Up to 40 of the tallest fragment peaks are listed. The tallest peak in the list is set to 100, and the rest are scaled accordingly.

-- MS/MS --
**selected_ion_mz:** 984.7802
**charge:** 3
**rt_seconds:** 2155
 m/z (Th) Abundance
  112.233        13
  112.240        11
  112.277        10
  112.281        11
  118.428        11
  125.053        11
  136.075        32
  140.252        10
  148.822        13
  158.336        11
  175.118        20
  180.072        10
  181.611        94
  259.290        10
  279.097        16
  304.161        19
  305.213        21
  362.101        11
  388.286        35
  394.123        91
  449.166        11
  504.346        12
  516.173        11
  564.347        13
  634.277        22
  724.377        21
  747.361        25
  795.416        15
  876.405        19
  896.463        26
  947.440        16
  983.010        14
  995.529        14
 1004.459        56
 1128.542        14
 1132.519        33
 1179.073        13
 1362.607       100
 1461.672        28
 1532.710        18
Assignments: y1+ at 175.118 | y2+ at 304.161 | y5+ at 634.277 | y6+ at 747.361 | y7+ at 876.405 | y8+ at 947.440 | y9+ at 1004.459 | y10+ at 1132.519 | y12+ at 1362.607 | y13+ at 1461.672 | y14+ at 1532.710 | y15++ at 983.010 | y17++ at 1128.542 | y18++ at 1179.073 | b2+ at 279.097 | b3+ at 394.123 | DDM internal at 362.101 | K(tmtpro)A internal at 504.346 | MK(tmtpro) internal at 564.347 | C(cam)MK(tmtpro) internal at 724.377 | C(cam)MK(tmtpro)A internal at 795.416 | imm(Y) at 136.075 | whole tag at 305.213
Top hit: YDDMATC(cam)MK(tmtpro)AVTEQGAELSNEER [99%]
PTMs: carbamidomethylation on C7 and a TMTpro tag on K9
Calculated monoisotopic mass: 2951.3272 Da
Mass error: -2.8 ppm
Explained intensity: 67%
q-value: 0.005
Species: Homo sapiens
Residues the ladder does not order: Y1-D2, M4-A5, C7-M8, T12-E13, S19-E21

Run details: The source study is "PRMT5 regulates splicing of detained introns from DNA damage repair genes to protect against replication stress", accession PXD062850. Taxonomy: Homo sapiens. Experimental condition: material: Merkel cell carcinoma cells. Proteolysis: trypsin. Acquisition details: instrument Orbitrap Eclipse, fragmentation HCD.